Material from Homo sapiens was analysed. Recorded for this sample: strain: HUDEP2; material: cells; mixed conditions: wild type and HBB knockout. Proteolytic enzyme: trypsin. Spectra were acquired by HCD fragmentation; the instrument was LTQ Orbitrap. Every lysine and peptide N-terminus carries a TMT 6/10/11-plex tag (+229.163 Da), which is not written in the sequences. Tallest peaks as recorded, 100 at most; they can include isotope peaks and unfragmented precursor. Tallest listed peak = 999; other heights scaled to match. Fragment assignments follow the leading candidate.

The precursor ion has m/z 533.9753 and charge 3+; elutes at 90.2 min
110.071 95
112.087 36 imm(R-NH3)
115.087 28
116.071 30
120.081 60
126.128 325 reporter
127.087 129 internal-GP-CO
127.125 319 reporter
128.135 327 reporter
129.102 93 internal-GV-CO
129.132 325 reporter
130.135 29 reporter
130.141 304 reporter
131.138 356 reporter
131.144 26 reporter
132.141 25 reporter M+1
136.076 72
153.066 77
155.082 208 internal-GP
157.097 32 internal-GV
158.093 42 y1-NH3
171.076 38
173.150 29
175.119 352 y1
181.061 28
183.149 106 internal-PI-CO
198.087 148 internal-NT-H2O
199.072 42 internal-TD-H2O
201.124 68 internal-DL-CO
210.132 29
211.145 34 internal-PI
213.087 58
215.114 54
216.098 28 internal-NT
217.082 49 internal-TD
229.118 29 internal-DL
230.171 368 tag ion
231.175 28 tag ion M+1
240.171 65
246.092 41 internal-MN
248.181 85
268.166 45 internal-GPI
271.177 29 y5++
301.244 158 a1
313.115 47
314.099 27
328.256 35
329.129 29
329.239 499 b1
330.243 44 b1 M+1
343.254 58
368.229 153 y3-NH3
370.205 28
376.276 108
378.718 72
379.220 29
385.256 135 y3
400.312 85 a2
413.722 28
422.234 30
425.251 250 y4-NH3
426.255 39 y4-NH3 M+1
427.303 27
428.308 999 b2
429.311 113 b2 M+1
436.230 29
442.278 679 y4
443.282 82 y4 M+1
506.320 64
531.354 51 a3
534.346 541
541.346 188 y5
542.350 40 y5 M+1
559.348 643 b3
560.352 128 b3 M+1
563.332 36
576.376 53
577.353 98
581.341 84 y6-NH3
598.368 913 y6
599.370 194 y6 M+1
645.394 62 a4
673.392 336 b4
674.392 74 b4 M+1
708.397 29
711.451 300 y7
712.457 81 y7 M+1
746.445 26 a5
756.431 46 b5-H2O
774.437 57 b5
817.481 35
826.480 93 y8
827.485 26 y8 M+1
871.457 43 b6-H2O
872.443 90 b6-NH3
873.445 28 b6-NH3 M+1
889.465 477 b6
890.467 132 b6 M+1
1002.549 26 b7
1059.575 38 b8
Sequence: VVMNTDLGVGPIR
Match probability: 0.99
Mass error: +1.5 ppm; Explained intensity: 84%; Bonds covered: 11 of 12; Species: Homo sapiens